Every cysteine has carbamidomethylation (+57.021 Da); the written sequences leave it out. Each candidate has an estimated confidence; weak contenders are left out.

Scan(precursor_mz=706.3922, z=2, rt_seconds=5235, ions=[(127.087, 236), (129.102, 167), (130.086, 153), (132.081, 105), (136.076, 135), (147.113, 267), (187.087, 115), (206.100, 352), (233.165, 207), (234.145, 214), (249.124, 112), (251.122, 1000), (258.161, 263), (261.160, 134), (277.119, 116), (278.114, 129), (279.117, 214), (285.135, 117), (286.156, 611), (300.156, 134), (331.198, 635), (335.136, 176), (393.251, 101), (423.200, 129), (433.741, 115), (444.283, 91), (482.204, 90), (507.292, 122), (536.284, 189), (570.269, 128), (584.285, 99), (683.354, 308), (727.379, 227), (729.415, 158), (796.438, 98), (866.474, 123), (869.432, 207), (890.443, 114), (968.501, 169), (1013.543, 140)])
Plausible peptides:
- VWIFHGEVLPSK: 0.99
Mods: none; Molecular formula: C69H102N16O16; Calculated mass: 1410.7660 Da; Precursor mass error: +2.7 ppm; Bonds covered: 9 of 11; Organism: Fusobacterium nucleatum; Precursor neutral mass: 1410.770 Da; Residues the ladder does not order: V1-W2, G6-E7
Fragment matches: 331.198 [y3], 286.156 [b2], 147.113 [y1], 258.161 [a2], 234.145 [y2], 233.165 [internal-IF-CO], 869.432 [b7], 968.501 [b8], 129.102 [y1-H2O], 729.415 [y7], 130.086 [y1-NH3], 1013.543 [y9], 261.160 [internal-IF], 423.200 [internal-HGEV], 866.474 [y8], 285.135 [internal-FH], 433.741 [y8(2+)], 444.283 [y4]
Likely also present: MFENYGYNFVK (2+), giving 279.117 [b2], 393.251 [y3], 507.292 [y4], 727.379 [y6], 890.443 [y7]

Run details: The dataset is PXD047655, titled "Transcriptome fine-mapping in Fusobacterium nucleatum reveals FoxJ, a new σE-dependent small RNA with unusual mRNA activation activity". The sample material stems from Fusobacterium nucleatum subsp. nucleatum ATCC 23726. Recorded for this sample: strain: ATCC 23726; material: cells; genome: NZ_CP028109.1. Cleavage enzyme: trypsin. Mass spectrometer: Orbitrap Fusion. Fragmentation method: HCD.